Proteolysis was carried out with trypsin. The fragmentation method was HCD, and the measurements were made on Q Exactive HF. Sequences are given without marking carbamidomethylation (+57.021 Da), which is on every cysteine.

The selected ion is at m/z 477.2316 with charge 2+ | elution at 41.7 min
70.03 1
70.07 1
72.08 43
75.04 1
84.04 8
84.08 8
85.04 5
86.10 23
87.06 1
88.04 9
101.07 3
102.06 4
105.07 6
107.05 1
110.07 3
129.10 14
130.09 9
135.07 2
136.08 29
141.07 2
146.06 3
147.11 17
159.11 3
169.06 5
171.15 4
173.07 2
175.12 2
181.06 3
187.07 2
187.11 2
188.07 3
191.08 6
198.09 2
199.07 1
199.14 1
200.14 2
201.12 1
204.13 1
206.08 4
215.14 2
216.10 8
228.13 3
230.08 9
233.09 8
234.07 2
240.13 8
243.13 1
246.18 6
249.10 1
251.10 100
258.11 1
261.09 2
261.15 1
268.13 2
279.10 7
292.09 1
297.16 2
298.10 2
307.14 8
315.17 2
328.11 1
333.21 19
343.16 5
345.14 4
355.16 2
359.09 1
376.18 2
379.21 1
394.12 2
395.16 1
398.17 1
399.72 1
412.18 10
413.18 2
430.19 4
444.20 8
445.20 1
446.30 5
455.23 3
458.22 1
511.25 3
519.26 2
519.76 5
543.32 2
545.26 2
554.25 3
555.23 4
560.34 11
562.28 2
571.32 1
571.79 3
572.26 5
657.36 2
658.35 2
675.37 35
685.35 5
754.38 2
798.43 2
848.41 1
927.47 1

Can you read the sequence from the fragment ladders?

Neutral precursor mass: 952.449 Da, from m/z 477.2316 at charge 2+.

y series, reading in from the C-terminus, initial value water plus a proton (19.018):
y1 147.11: +128.09 = K
y2 246.18: +99.07 = V
y3 333.21: +87.03 = S
y4 446.30: +113.09 = L/I
y5 560.34: +114.04 = N
y6 675.37: +115.03 = D
Interval from the last y ion to the full peptide (MH+): 278.09 = a gap consistent with D + Y, or M + M(+15.99)

b ladder, starting at 1.007 for a proton, read from the N-terminus:
b2 279.10: +278.09 = a gap consistent with D + Y, or F + M, or M + M(+15.99)
b3 394.12: +115.02 = D

Combined: [gap 278.09]DNLSVK. These steps give only the mass of each gap. Leu and Ile weigh the same, so both are written L.

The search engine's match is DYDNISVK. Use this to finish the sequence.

278.09 Da is DY, whose residues add up to 278.090.
The whole peptide comes to 952.450 Da, against 952.449 measured.

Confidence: 0.99
Peak assignments: [(72.08, "Imm-V"), (84.08, "Imm-K-NH3"), (86.10, "Imm-L/I"), (87.06, "Imm-N"), (88.04, "a1"), (129.10, "y1-H2O"), (130.09, "y1-NH3"), (136.08, "Imm-Y"), (147.11, "y1"), (159.11, "internal SV-CO"), (187.11, "internal SV"), (200.14, "internal NI-CO"), (201.12, "internal IS"), (215.14, "y4-NH3^2+"), (228.13, "internal NI"), (230.08, "internal DN"), (246.18, "y2"), (251.10, "a2"), (261.09, "b2-H2O"), (279.10, "b2"), (297.16, "internal NIS-H2O"), (315.17, "internal NIS"), (333.21, "y3"), (343.16, "internal DNI"), (394.12, "b3"), (430.19, "internal DNIS"), (446.30, "y4"), (543.32, "y5-NH3"), (560.34, "y5"), (657.36, "y6-H2O"), (675.37, "y6")]
Likely interfering peptide: EGVSQELIQHCK, charge 3, m/z 476.57; its peaks: b2 187.07, y2 307.14, y3 444.20, y4 572.26, y5 685.35, y6 798.43, y7 927.47